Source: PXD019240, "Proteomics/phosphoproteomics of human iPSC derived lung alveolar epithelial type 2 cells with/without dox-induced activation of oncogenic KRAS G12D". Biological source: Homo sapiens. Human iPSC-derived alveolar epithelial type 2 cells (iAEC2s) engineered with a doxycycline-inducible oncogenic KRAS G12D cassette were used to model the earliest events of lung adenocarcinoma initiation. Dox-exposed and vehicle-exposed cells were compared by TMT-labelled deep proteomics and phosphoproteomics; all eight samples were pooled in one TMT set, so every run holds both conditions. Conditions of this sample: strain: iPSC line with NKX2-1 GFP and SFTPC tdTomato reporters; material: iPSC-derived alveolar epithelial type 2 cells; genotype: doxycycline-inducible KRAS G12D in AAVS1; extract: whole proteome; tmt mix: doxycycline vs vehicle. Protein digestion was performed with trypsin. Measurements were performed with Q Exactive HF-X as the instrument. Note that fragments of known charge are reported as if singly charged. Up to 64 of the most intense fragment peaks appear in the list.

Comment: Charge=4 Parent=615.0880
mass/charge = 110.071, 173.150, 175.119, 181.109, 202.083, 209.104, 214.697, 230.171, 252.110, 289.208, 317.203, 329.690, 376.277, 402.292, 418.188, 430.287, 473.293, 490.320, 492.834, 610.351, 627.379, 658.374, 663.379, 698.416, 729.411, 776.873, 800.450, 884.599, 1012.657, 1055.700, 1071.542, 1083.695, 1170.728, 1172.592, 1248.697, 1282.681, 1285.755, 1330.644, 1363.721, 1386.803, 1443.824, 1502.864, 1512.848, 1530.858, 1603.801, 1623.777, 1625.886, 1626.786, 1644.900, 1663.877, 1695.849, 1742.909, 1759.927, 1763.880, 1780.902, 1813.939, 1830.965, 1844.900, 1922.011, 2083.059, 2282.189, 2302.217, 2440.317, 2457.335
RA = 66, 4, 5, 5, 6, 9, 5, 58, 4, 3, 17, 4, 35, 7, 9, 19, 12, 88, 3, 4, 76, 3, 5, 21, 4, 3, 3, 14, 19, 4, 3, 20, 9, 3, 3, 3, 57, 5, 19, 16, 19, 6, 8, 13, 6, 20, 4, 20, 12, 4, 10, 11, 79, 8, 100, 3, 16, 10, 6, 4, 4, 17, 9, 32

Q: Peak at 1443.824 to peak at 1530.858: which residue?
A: Subtraction gives 87.034, which matches the residue mass of serine (S) (87.032).

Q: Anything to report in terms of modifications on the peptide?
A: Yes. On the peptide: a TMT 6/10/11-plex tag on the N-terminus, a TMT 6/10/11-plex tag on K4 and a TMT 6/10/11-plex tag on K17.

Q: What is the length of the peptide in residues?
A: Number of residues: 17.

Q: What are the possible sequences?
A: (tmt)-SLPK(tmt)QASDTGSNDAHNK(tmt) (confidence 99%)

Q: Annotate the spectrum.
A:
110.071 imm. H
181.109 AH-CO internal
202.083 SN internal
209.104 AH internal
230.171 cleaved tag
252.110 HN internal
289.208 a1+
317.203 b1+
376.277 y1+
402.292 a2+
430.287 b2+
473.293 y2-NH3+
490.320 y2+
610.351 y3-NH3+
627.379 y3+
698.416 y4+
884.599 b4+
1012.657 b5+
1055.700 a6+
1071.542 y8+
1083.695 b6+
1170.728 b7+
1172.592 y9+
1285.755 b8+
1386.803 b9+
1443.824 b10+
1502.864 a11+
1512.848 b11-H2O+
1530.858 b11+
1644.900 b12+
1742.909 b13-NH3+
1759.927 b13+
1813.939 b14-NH3+
1830.965 b14+
2457.335 p+

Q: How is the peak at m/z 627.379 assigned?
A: m/z 627.379 represents y3+, namely the last 3 residues (HNK), charge 1+.